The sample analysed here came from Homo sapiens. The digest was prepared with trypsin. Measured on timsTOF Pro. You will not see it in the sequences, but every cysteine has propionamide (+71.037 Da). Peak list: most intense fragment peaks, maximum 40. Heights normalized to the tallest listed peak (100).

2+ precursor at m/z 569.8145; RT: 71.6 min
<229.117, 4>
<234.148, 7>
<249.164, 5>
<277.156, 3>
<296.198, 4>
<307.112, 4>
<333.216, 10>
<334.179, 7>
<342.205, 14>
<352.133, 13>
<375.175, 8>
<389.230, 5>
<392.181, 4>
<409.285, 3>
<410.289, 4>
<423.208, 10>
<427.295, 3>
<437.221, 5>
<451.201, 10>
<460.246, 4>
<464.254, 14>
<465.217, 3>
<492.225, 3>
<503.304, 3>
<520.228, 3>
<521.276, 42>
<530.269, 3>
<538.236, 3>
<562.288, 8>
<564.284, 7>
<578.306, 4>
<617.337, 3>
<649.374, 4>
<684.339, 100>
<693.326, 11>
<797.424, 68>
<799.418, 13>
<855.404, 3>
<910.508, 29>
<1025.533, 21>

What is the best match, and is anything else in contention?
LDLLYGMVSK
Probability: 0.99

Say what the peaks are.
684.339 y(6); 797.424 y(7); 521.276 y(5); 910.508 y(8); 1025.533 y(9); 464.254 y(4); 342.205 b(3); 352.133 YGM internal; 333.216 y(3); 451.201 YGMV internal; 334.179 LYG internal; 234.148 y(2); 229.117 b(2); 465.217 LYGM internal; 277.156 LY internal

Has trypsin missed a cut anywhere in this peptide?
None.

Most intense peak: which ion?
m/z 684.339 is assigned as y(6), that is, the last 6 residues (YGMVSK), charge 1+.

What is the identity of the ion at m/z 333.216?
Peak at m/z 333.216, assigned y(3): the last 3 residues (VSK), charge 1+.

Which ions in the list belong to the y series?
y2, y3, y4, y5, y6, y7, y8 and y9.